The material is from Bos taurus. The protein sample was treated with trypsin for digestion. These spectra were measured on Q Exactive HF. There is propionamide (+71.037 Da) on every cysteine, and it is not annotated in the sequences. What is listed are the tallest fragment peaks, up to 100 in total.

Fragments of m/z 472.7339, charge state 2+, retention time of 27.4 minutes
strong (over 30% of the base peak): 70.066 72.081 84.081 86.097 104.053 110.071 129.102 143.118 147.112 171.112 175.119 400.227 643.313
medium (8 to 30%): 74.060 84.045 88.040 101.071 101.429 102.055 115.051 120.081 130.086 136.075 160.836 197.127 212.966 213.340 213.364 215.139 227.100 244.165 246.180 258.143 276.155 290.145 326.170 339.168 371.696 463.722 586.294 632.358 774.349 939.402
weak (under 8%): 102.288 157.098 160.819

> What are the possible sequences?
GLMGEPGQR - fairly high

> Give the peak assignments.
m/z 70.066: immonium P
m/z 84.045: immonium E-H2O
m/z 86.097: immonium L/I
m/z 101.071: immonium Q
m/z 102.055: immonium E
m/z 104.053: immonium M
m/z 143.118: a2
m/z 171.112: b2
m/z 175.119: y1
m/z 227.100: internal-EP
m/z 463.722: prec-H2O^2
m/z 586.294: y5
m/z 643.313: y6
m/z 774.349: y7

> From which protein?
Collagen alpha-3(IV) chain (COL4A3, Q28084), residues 71 to 79.

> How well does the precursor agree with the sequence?
Since the calculated m/z is 472.7346, the error works out to -1.4 ppm.

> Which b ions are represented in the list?
b2.

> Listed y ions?
y1, y5, y6 and y7.